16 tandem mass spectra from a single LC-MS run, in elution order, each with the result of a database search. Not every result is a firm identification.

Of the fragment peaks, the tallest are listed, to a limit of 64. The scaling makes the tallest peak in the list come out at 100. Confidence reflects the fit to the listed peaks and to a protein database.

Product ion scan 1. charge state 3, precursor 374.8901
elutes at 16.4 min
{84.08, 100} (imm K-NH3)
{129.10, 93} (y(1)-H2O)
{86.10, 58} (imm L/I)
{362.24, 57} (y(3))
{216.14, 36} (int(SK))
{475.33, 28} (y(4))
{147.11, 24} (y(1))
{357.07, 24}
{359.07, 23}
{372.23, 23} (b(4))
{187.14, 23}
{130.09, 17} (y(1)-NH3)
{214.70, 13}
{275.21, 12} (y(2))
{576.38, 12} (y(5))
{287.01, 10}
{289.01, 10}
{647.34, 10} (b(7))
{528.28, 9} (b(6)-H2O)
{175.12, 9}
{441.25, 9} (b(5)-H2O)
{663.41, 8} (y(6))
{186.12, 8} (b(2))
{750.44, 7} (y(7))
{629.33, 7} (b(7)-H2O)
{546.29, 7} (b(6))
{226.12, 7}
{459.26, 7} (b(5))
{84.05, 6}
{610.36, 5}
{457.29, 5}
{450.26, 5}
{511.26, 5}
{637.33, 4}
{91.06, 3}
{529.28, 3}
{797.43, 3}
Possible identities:
- KGSVSSTISKK selected as M+1 (almost certain)
Calculated monoisotopic mass: 1120.6452 Da | Intensity explained: 77%

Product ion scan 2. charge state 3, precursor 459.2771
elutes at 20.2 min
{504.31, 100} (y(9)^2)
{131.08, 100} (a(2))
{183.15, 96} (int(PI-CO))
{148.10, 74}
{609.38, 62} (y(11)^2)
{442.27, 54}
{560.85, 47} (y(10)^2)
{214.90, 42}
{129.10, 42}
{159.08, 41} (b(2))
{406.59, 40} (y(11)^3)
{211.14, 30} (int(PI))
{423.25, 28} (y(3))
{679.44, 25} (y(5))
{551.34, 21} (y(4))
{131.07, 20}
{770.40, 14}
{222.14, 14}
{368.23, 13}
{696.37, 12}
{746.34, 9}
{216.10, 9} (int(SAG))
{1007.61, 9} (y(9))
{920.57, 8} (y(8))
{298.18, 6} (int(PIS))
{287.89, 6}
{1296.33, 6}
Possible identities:
- SAPISAGIKKPHR(me) (more likely than not)
- SAPISAGIKK(me)PHR (less likely)
These differ only in where the modification sits.

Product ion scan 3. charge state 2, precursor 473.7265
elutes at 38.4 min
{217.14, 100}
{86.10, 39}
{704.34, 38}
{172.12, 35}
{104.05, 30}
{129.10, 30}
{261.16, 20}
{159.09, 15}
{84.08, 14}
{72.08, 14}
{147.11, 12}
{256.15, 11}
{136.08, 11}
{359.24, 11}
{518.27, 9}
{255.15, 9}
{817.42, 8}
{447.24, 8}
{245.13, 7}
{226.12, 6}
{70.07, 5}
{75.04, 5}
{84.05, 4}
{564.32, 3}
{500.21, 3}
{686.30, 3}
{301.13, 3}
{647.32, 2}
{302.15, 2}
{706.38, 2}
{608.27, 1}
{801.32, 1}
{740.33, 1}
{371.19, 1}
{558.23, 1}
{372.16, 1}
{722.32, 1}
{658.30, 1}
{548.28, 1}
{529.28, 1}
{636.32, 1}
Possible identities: not identified

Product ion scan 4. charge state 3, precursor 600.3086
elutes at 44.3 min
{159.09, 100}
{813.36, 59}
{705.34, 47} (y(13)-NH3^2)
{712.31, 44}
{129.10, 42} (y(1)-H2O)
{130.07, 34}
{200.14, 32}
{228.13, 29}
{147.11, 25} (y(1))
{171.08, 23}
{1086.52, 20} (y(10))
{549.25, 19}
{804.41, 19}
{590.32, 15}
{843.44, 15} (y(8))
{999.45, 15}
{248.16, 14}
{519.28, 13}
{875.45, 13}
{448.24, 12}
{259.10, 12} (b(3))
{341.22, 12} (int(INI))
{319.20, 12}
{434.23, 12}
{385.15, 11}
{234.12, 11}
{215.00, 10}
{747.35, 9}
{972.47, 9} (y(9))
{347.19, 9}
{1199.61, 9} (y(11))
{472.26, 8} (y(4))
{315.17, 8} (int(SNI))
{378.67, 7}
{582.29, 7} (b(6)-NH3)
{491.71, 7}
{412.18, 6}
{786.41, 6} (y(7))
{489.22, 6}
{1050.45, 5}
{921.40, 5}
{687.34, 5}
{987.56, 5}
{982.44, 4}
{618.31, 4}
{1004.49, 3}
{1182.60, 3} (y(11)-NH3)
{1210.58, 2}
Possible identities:
- GSNINIINEGSNLTHSK selected as M+1 (almost certain)
Calculated monoisotopic mass: 1796.9017 Da | Intensity explained: 28%

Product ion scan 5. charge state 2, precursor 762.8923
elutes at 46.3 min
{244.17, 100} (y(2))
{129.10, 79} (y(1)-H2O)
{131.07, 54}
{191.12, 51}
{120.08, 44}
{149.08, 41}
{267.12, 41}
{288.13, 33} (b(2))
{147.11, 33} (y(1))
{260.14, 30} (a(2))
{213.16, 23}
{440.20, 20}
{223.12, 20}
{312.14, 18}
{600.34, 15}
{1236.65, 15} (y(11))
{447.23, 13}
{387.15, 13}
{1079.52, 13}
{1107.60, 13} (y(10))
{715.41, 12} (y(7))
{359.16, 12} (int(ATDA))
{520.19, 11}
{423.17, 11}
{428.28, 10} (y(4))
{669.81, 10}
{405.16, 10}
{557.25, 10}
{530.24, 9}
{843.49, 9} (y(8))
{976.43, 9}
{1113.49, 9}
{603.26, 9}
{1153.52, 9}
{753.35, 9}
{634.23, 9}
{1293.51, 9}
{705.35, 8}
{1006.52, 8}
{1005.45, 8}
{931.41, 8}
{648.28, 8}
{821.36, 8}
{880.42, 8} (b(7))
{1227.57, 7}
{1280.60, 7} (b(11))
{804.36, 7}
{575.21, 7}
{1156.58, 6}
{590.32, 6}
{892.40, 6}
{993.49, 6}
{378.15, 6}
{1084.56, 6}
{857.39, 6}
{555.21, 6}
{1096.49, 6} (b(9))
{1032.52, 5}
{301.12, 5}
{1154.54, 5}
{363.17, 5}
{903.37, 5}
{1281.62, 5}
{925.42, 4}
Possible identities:
- TWETYKATDALPK selected as M+1 (almost certain)
Calculated monoisotopic mass: 1522.7668 Da | Intensity explained: 36%

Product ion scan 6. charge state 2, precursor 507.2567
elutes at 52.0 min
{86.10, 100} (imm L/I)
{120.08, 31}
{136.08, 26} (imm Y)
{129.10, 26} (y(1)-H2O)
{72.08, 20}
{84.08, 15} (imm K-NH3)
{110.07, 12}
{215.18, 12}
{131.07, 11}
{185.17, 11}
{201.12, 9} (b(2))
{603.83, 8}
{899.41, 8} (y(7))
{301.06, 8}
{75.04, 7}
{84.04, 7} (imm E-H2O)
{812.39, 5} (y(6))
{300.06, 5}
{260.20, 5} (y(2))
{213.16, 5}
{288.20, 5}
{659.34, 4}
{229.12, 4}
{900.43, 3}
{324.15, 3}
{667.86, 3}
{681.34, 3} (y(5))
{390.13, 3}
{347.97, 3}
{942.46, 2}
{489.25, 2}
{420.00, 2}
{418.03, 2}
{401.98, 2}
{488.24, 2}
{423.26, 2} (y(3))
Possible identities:
- LSMEEYIK selected as M+1 (highly likely)
Calculated monoisotopic mass: 1011.4947 Da | Intensity explained: 55%

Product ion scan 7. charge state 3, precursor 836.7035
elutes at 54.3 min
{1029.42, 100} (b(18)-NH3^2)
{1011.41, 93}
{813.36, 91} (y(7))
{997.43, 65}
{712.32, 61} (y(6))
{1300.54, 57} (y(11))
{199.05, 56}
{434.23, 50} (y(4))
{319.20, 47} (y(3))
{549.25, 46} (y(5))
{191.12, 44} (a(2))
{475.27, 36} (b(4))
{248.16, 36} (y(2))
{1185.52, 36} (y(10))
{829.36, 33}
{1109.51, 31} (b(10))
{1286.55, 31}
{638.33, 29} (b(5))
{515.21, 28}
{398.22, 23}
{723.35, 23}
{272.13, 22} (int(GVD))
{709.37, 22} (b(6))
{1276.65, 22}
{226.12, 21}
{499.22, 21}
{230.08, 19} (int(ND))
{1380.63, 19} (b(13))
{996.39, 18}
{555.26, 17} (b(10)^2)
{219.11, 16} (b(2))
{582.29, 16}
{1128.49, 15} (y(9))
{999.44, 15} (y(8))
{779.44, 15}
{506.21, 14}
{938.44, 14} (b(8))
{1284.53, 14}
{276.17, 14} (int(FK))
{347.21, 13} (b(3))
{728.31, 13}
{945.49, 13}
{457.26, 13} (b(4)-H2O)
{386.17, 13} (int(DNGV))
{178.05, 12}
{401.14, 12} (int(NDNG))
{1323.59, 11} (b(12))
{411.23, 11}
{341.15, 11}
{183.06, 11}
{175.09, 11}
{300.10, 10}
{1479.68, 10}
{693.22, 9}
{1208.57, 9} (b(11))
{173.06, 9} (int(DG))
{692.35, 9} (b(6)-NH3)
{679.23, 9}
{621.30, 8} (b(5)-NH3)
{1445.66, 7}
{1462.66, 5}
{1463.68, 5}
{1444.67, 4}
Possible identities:
- AFKQYANDNGVDGEWTYDDATK (more likely than not)

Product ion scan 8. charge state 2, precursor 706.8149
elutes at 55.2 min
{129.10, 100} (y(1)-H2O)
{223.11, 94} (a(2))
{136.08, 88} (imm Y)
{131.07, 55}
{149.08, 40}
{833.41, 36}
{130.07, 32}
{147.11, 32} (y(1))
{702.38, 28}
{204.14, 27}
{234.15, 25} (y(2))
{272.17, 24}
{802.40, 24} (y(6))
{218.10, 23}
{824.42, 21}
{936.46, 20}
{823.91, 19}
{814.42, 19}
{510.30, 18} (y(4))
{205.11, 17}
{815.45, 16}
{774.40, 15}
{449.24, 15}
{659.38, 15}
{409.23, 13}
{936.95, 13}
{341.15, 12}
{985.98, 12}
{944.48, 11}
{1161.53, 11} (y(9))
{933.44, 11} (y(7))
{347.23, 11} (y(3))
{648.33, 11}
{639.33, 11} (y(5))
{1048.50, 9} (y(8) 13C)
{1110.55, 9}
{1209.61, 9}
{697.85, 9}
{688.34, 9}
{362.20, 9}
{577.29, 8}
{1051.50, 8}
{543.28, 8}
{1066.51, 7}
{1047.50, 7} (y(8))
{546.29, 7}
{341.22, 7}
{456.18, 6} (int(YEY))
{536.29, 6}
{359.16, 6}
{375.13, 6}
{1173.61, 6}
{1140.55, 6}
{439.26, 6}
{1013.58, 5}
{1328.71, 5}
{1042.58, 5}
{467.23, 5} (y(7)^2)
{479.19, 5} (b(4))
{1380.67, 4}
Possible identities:
- SYNNMYEYLSK selected as M+1 (almost certain)
Calculated monoisotopic mass: 1410.6126 Da | Intensity explained: 42%

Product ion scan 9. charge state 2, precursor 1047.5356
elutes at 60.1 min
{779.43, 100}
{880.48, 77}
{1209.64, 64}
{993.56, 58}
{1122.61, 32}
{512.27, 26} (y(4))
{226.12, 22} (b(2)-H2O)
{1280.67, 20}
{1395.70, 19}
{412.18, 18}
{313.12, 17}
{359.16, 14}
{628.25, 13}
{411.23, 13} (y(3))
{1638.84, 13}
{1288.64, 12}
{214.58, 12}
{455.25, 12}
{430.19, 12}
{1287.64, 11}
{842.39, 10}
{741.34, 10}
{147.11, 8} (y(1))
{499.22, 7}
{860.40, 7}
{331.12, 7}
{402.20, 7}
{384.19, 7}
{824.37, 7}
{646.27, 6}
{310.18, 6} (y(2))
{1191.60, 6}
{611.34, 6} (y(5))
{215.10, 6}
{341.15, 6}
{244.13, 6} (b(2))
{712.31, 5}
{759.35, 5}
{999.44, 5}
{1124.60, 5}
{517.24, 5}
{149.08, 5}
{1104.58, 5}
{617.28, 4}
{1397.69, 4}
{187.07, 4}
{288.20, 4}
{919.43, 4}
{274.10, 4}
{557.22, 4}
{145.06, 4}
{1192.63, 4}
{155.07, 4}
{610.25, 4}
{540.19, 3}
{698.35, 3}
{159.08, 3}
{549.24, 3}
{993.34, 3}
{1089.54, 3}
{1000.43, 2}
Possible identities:
- DKGANAGKANDNVNIVTTYK selected as M+1 (highly likely)
Calculated monoisotopic mass: 2092.0549 Da | Intensity explained: 11%

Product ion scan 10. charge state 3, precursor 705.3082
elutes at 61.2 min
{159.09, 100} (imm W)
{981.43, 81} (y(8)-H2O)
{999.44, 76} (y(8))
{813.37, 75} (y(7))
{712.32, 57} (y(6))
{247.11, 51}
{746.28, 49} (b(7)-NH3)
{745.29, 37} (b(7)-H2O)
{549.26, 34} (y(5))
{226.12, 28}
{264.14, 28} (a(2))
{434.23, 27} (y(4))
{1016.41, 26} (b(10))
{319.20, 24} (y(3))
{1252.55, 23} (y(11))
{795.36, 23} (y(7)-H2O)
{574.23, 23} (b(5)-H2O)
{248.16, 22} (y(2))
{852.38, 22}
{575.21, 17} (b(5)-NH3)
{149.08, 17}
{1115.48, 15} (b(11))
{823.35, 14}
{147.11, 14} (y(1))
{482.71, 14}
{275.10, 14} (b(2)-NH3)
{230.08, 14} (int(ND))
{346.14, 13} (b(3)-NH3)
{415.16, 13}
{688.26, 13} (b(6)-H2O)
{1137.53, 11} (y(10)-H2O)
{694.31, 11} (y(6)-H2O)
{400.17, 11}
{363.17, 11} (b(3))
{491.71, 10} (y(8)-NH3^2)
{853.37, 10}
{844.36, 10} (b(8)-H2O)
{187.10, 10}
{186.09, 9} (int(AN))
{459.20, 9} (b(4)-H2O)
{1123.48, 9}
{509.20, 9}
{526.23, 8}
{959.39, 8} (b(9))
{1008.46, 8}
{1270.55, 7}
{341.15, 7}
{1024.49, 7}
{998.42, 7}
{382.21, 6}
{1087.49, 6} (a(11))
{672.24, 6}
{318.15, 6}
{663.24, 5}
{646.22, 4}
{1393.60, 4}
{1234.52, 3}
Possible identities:
- QYANDNGVD(-h2o)GVWTYDDATK (about even)
- QYANDNGVDGVWT(-h2o)YDDATK (less likely)
These differ only in where the modification sits.

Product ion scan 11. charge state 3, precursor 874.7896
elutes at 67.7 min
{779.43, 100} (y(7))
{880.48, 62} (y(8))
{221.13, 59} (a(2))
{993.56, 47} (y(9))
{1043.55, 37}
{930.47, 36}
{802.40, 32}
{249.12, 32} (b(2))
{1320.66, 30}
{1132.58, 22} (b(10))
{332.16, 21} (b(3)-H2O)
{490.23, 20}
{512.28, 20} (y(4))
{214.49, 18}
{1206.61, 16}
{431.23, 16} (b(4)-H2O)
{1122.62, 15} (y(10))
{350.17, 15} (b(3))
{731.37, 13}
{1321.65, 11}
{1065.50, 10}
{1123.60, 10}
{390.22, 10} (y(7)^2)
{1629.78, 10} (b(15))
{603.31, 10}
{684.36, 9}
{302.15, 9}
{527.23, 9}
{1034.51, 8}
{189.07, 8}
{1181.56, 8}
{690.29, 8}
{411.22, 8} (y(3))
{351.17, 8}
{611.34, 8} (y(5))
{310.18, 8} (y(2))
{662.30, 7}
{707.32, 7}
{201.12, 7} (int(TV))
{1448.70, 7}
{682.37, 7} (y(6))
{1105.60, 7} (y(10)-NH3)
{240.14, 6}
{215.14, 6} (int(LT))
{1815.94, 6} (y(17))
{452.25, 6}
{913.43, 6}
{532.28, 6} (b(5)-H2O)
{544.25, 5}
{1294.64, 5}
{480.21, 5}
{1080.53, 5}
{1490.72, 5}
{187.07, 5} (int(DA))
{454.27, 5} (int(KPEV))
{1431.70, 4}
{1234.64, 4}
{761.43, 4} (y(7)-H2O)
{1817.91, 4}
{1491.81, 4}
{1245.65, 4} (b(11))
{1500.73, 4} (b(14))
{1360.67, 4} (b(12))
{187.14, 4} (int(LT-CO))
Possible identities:
- TFTVTEKPEVIDAS(-h2o)ELTPAVTTYK (about even)
- TFTVTEKPEVID(-h2o)ASELTPAVTTYK (less likely)
These differ only in where the modification sits.

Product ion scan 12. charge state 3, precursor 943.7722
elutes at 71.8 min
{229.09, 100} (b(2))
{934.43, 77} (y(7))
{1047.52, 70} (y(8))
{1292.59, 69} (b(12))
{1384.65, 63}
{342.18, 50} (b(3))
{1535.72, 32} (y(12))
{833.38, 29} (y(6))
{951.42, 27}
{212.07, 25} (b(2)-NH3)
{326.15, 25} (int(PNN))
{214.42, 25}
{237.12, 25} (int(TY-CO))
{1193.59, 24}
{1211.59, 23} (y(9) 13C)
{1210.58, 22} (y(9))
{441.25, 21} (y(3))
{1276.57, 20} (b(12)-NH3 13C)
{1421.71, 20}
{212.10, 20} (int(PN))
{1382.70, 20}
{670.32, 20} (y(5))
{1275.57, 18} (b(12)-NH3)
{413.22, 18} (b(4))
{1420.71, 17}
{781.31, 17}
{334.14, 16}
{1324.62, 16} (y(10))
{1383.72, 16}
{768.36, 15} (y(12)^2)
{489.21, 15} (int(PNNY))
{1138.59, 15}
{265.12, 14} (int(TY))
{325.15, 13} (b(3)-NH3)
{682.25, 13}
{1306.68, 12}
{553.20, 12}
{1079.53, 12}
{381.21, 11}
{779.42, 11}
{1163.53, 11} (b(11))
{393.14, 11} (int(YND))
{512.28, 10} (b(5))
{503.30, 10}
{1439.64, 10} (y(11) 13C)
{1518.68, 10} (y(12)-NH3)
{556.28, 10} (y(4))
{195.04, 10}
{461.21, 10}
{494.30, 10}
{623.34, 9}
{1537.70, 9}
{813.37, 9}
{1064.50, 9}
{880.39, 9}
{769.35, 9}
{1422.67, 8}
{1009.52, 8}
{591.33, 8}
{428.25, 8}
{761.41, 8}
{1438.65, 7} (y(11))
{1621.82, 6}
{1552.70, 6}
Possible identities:
- NNIAVVEHDNGEPNNYLTYNDFFK selected as M+2 (almost certain)
Calculated monoisotopic mass: 2826.2885 Da | Intensity explained: 63%

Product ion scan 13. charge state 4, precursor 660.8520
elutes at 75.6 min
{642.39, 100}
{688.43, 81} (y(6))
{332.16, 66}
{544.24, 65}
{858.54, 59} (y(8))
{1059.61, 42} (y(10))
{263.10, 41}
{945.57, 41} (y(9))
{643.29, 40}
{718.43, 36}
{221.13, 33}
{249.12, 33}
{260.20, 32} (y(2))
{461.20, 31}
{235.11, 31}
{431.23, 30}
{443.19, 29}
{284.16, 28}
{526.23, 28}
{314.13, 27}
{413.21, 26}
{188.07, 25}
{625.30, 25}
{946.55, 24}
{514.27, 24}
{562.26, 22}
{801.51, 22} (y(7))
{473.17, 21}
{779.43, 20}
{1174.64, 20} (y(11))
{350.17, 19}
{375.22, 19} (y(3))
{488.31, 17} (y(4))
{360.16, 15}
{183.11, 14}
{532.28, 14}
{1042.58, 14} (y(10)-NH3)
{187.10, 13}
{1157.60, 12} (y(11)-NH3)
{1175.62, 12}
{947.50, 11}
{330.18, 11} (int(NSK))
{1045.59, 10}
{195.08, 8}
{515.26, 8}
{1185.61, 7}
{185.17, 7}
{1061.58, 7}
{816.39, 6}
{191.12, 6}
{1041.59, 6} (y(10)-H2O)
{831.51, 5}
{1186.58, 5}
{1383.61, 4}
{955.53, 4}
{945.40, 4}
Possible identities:
- NNIYNSKNEIKFDNSGISLLDIK selected as M+1 (highly likely)
Calculated monoisotopic mass: 2638.3602 Da | Intensity explained: 28%

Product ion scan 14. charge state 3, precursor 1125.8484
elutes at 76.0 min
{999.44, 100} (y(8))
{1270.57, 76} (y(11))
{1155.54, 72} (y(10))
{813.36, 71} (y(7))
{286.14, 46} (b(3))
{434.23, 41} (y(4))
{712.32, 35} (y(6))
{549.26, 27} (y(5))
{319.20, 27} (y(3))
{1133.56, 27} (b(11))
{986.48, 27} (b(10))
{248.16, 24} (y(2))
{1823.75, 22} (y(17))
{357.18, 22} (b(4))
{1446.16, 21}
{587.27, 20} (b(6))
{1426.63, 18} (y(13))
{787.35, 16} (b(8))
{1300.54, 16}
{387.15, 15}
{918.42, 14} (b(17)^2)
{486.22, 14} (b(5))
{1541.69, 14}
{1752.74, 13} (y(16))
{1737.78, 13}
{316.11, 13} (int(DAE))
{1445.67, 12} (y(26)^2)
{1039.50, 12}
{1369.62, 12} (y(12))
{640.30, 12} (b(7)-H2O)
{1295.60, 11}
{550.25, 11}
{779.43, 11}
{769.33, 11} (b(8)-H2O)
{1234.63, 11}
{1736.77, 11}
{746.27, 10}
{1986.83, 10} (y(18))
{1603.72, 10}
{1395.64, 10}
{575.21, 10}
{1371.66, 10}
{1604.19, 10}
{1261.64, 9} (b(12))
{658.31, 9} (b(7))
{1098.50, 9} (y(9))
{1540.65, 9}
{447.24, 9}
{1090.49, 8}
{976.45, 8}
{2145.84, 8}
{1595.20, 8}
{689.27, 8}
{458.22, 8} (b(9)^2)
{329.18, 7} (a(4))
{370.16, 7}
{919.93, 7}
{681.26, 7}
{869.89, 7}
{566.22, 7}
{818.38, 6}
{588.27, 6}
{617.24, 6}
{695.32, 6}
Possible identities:
- AVDAETAEKAFKQYAN(-nh3)DNGVDGVWTYDDATK (more likely than not)
- AVDAETAEKAFKQ(-nh3)YANDNGVDGVWTYDDATK (less likely)
These differ only in where the modification sits.

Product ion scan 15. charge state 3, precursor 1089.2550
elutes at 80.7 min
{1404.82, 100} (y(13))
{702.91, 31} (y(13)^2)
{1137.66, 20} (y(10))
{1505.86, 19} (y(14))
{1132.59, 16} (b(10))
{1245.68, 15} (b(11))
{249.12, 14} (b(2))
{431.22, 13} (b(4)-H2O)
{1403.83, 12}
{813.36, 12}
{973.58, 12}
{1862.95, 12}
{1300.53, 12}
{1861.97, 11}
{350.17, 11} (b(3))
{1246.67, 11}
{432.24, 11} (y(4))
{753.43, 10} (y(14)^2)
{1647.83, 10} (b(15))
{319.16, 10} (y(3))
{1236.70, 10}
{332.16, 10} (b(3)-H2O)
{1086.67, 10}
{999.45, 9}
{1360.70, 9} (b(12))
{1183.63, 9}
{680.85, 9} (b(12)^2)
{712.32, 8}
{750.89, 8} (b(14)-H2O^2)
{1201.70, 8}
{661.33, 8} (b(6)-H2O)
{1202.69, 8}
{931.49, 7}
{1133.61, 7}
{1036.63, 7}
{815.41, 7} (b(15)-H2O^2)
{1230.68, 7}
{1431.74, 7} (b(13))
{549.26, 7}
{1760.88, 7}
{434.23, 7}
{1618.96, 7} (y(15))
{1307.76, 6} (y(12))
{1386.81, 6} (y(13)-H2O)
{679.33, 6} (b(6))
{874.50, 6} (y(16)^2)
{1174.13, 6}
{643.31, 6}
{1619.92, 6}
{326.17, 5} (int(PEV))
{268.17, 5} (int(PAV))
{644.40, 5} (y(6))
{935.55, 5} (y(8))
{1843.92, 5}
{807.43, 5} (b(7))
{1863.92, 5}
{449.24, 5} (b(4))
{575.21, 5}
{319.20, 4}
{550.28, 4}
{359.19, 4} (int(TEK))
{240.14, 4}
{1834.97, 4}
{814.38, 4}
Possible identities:
- TFTVTEKPEVIDASELTPAVTTYKLVIN(deam)GK (highly likely)
Calculated monoisotopic mass: 3264.7381 Da | Error: +1.6 ppm | Intensity explained: 62%

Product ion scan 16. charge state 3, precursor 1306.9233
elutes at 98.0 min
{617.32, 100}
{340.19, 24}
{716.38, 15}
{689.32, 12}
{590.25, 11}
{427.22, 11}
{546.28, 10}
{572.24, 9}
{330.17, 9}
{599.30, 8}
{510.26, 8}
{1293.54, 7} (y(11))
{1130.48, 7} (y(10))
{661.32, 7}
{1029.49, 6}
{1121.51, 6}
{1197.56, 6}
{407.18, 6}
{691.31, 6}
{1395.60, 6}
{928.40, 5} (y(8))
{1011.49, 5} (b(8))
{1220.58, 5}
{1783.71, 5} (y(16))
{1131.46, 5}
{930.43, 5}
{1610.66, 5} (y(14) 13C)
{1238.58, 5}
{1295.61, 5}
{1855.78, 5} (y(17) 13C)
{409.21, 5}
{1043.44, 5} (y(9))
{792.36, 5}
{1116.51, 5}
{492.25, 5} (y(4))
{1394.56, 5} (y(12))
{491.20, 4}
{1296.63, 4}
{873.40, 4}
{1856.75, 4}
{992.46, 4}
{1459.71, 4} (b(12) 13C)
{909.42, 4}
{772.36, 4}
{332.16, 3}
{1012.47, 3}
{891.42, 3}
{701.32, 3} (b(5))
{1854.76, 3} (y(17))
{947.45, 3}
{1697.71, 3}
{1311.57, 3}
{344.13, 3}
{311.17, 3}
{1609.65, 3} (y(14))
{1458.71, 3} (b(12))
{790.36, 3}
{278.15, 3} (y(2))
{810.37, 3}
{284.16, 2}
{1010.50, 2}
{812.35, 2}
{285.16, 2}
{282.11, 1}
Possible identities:
- FIYYNPNVQGVYPDMFIASSSQTYSDGSEYDVMK selected as M+3 (more likely than not)
- FIYYNPN(deam)VQGVYPDMFIASSSQTYSDGSEYDVMK selected as M+2 (less likely)
- FIYYNPNVQ(deam)GVYPDMFIASSSQTYSDGSEYDVMK selected as M+2 (less likely)
Either deamidation, or the instrument picked a heavier isotope.

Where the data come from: Sample species: Plasmodium falciparum 3D7. The sample: strain: 3D7. Proteins were digested with trypsin. Acquired on Q Exactive HF-X with HCD.